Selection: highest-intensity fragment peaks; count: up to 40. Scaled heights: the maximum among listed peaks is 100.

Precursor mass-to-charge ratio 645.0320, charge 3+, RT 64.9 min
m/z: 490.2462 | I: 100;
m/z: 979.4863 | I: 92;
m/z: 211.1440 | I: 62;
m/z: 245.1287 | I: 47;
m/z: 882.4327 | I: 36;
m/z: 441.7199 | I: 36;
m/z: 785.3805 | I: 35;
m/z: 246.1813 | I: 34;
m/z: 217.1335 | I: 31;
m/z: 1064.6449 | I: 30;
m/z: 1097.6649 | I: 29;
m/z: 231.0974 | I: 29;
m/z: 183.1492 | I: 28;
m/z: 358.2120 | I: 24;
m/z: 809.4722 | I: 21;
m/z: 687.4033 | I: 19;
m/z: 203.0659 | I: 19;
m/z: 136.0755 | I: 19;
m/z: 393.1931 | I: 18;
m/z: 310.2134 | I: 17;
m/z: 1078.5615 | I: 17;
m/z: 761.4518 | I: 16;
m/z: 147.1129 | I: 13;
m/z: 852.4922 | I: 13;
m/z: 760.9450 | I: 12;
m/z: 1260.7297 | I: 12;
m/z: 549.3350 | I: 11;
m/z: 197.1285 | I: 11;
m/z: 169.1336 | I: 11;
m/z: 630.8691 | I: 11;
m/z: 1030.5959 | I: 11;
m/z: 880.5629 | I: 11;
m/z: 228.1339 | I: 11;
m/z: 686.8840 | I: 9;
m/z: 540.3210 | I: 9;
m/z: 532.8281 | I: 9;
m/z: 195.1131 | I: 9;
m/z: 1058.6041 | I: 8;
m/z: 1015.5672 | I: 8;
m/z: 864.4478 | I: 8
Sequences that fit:
1. SDLPFIYPLERKIDVK (confidence 99%)
Chemical formula: C91H145N21O25; Cleavages seen: 7 of 15; Protein match: Uncharacterized protein (HERILL_LOCUS7955, A0A7R8UQI8); Location: 669-684; Protein's organism: Hermetia illucens
Peak assignments:
246.1813,y2
1097.6649,y9
358.2120,LPF internal
809.4722,y13(2+)
203.0659,b2
136.0755,imm(Y)
761.4518,y12(2+) M+1
147.1129,y1
760.9450,y12(2+)
1260.7297,y10
549.3350,y9(2+)
630.8691,y10(2+)

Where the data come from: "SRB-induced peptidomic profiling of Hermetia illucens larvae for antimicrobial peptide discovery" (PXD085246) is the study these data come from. The sample is from Hermetia illucens. Sample conditions: material: whole larvae; time: fifth-instar larvae, 24 h after challenge; treatment: untreated control; extract: 8 M urea lysate, ultrafiltration filtrate (peptides). The peptides under study were measured in the absence of a protease digestion step. Acquisition details: instrument Q Exactive HF-X, fragmentation HCD.